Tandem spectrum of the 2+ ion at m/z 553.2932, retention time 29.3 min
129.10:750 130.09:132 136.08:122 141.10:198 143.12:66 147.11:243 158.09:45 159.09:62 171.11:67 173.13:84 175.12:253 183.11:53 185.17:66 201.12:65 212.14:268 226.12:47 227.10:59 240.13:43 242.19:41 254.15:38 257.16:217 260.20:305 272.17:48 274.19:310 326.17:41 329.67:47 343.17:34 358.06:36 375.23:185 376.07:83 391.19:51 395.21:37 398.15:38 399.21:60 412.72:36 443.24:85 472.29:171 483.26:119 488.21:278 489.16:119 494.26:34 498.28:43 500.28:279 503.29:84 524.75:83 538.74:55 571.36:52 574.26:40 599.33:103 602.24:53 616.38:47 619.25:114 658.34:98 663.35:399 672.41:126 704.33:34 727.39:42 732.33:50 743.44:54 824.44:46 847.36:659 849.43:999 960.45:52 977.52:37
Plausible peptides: {"[Carbamidomethyl]-AKWYPEVR": "80%", "AK[Carbamidomethyl]WYPEVR": "5%"}
Positional isomers that this scan does not fully resolve.
Fragment assignments, assuming the first: 175.12 (y1); 274.19 (y2); 500.28 (y4); 663.35 (y5); 849.43 (y6); 977.52 (y7); 257.16 (b2); 443.24 (b3); 158.09 (y1-NH3); 483.26 (y4-NH3); 240.13 (b2-NH3); 343.17 (b5-H2O++); 326.17 (internal PEV); 136.08 (imm(Y)); 159.09 (imm(W))

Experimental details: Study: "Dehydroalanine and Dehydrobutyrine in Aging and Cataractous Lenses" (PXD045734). Derived from Homo sapiens. Experimental condition: material: lens fiber cells; extract: urea-insoluble fraction. Cleavage enzyme: trypsin. Instrument and fragmentation method: Q Exactive, HCD.